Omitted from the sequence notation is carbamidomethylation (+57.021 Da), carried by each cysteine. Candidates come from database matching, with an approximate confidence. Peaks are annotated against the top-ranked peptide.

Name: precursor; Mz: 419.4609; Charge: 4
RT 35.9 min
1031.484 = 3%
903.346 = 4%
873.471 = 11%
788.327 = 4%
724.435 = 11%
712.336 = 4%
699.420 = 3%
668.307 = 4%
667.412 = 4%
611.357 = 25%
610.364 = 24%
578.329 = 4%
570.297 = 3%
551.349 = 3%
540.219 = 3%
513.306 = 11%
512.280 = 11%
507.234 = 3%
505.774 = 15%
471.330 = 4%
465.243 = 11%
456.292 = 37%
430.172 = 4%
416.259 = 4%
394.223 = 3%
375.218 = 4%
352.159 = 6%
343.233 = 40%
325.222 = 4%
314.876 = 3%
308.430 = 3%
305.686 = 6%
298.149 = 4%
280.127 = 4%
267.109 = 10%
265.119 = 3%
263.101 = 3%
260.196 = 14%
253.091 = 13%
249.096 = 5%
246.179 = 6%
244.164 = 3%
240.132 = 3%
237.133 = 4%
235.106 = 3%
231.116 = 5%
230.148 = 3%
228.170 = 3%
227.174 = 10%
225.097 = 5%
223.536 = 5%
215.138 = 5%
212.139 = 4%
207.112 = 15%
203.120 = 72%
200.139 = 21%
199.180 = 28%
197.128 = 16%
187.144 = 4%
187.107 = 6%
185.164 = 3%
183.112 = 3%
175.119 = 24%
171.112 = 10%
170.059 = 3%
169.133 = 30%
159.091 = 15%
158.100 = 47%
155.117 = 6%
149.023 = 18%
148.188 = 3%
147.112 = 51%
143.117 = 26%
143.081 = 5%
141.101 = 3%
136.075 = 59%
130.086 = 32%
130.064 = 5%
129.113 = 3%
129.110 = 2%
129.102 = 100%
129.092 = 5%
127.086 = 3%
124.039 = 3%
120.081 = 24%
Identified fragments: 147.112 (y1), 246.179 (y2), 343.233 (y3), 471.330 (y4), 873.471 (y7), 505.774 (y8(2+)), 570.297 (y9(2+)), 231.116 (b2), 129.102 (y1-H2O), 130.086 (y1-NH3), 228.170 (y2-H2O), 325.222 (y3-H2O), 203.120 (a2), 430.172 (YEH internal), 540.219 (HSEW internal), 136.075 (Imm-Y), 159.091 (Imm-W)
Sequence: MVAAYEHSEWKPVK
Confidence: 99%
Molecular formula: C77H115N19O21S | Precursor error: -5.4 ppm | Explained intensity: 41% | Backbone bonds with an ion: 8 of 13 | Source protein: RING finger protein 17 (Rnf17, Q99MV7) | Precursor neutral mass: 1673.814 Da

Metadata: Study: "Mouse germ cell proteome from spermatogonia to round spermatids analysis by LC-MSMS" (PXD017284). The sample material stems from Mus musculus. Proteomic profiling of mouse male germ cells isolated at nine sub-stages of spermatogenesis, from spermatogonia through meiosis to round spermatids. Each sample's peptides were split into five high-pH fractions and each fraction was analysed three times. The sample: material: male germ cells; fraction: fraction 3. Digested with trypsin. MS/MS on Q Exactive HF, fragmentation by HCD.